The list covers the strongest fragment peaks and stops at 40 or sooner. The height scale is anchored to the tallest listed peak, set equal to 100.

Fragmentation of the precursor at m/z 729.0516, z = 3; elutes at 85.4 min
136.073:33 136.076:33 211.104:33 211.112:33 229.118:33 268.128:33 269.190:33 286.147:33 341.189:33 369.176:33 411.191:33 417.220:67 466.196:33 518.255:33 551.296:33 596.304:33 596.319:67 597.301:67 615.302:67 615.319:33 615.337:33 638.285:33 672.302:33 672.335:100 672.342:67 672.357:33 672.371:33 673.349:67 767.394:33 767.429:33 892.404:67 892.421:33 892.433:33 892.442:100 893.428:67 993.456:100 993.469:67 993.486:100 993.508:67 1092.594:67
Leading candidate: EVGLPDGVLNVVTGYGPTAGNR
Match confidence: highly likely
Runners-up: none
Chemical formula: C95H153N27O32; Calculated mass: 2184.1175 Da; Share of listed intensity explained: 25%; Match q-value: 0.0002; Taxon: Chlamydomonas reinhardtii; Measured neutral mass: 2184.133 Da; Order taken from the database: E1-V2, G3-V8, L9-N10, G14-Y15, P17-T18, A19-R22
Fragment assignments: {"417.22": "y4", "672.34": "y7", "993.47": "y10", "136.08": "imm(Y)", "211.10": "b2-H2O", "229.12": "b2", "268.13": "b3-H2O", "369.18": "int PDGV", "596.30": "y12^2+", "615.32": "y6", "767.39": "b8", "892.43": "y9"}

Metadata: In terms of species, the sample is from Chlamydomonas reinhardtii. Proteins were cut into peptides with trypsin. Acquisition instrument: TripleTOF 5600.